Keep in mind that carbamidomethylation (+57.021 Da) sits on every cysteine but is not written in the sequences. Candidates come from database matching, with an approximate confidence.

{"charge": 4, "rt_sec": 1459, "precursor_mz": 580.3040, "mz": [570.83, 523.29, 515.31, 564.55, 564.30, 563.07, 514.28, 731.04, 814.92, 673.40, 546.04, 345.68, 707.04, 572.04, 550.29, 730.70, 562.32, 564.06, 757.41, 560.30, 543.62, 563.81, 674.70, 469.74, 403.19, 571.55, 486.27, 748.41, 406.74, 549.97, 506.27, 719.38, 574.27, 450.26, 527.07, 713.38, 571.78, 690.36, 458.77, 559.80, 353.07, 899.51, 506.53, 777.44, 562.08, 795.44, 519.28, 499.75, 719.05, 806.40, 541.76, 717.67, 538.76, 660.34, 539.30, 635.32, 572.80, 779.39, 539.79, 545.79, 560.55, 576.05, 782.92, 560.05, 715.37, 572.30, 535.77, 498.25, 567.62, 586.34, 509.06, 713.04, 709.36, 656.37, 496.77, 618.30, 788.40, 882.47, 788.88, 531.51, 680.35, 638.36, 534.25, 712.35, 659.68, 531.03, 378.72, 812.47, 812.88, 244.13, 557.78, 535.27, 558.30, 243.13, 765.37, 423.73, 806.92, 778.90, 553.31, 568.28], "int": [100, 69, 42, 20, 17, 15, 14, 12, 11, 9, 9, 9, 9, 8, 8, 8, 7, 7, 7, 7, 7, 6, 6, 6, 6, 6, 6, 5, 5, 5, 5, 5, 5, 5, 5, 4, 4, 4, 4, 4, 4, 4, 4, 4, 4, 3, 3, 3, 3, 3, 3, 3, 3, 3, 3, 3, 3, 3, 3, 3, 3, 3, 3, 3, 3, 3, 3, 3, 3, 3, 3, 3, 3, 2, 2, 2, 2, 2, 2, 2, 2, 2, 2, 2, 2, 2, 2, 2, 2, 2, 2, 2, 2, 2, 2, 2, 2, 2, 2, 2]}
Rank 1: KM(ox)NARVKDIVLNDDGSVKHY (confidence 90%)
Chemical formula: C99H164N30O32S
Theoretical neutral mass: 2317.1849 Da
Bonds covered: 6 of 19
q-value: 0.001
Protein: Phytoene dehydrogenase (PDS, Q6J213)
Peak identities:
y6 690.36
y6^2 345.68
y7^2 403.19
y10^2 574.27
y12^2 680.35
y19^3 730.70
b10^2 586.34
b13^2 757.41
b14^2 814.92
b14^3 543.62
b19^3 713.04
b13-H2O^2 748.41
b14-NH3^2 806.40
precursor-CH4SO^4 564.30
precursor-NH3^4 576.05
precursor-CH4SO^4 iso1 564.55
b19^3 iso1 713.38
y19^3 iso1 731.04

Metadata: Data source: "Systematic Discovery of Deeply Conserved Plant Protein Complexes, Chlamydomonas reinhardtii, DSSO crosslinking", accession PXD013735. Material from Chlamydomonas reinhardtii was analysed. Conditions of this sample: run type: fraction series; strain: UTEX 90; material: whole-cell native extract; treatment: DSSO crosslinking (0.5 mM, 1 hour); extract: size exclusion chromatography fraction of native extract; fraction: SEC fraction 14. Protease used: chymotrypsin. The fragmentation method was CID, and the measurements were made on Orbitrap Fusion Lumos.